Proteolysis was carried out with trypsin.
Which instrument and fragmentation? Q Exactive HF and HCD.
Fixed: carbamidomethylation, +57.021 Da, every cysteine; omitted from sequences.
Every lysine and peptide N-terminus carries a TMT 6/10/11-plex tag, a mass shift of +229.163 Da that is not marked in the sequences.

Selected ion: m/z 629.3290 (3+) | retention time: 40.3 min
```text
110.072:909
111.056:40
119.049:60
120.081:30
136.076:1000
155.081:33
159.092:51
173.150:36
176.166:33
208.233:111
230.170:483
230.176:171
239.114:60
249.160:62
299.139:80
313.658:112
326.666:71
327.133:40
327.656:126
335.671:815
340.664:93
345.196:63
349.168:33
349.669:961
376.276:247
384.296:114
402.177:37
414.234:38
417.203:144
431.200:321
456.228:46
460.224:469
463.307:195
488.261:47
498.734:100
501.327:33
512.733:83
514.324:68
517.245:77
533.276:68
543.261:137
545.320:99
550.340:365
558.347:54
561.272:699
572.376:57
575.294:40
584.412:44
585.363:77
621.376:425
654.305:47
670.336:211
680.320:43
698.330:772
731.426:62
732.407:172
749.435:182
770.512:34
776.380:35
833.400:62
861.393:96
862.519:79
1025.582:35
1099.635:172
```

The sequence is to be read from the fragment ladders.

The 3+ precursor ion, m/z 629.3290, has neutral mass 1884.965 Da.

The y ladder begins at 19.018 (water plus a proton) and is read from the C-terminus:
y1 376.276: +357.258 = K(+229.16)
y2 463.307: +87.031 = S
y3 550.340: +87.033 = S
y4 621.376: +71.036 = A
y5 749.435: +128.059 = Q
y6 862.519: +113.084 = L/I
y7 1025.582: +163.063 = Y
From the last y ion to the whole peptide (MH+): 860.39 = a gap (residues unknown)

b series from the N-terminal end, starting value H+ (1.007):
b1 345.196: +344.189 = D with the terminal +229.16
b2 460.224: +115.028 = D
b3 561.272: +101.048 = T
b4 698.330: +137.058 = H
b5 861.393: +163.063 = Y

DDTHYYIQASSK is the matched peptide, and its calculated mass is 1884.962 Da. The steps do not tell L from I, so the letters chosen there are not shown by the ladders.

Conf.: 99%
What each peak is: 110.072 is immonium H | 136.076 is immonium Y | 230.170 is intact tag | 239.114 is int TH | 299.139 is int YY-CO | 327.133 is int YY | 340.664 is b4-H2O(2+) | 345.196 is b1 | 349.669 is b4(2+) | 376.276 is y1 | 402.177 is int THY | 431.200 is b5(2+) | 460.224 is b2 | 463.307 is y2 | 512.733 is b6(2+) | 533.276 is a3 | 543.261 is b3-H2O | 550.340 is y3 | 561.272 is b3 | 621.376 is y4 | 670.336 is a4 | 680.320 is b4-H2O | 698.330 is b4 | 731.426 is y5-H2O | 732.407 is y5-NH3 | 749.435 is y5 | 833.400 is a5 | 861.393 is b5 | 862.519 is y6 | 1025.582 is y7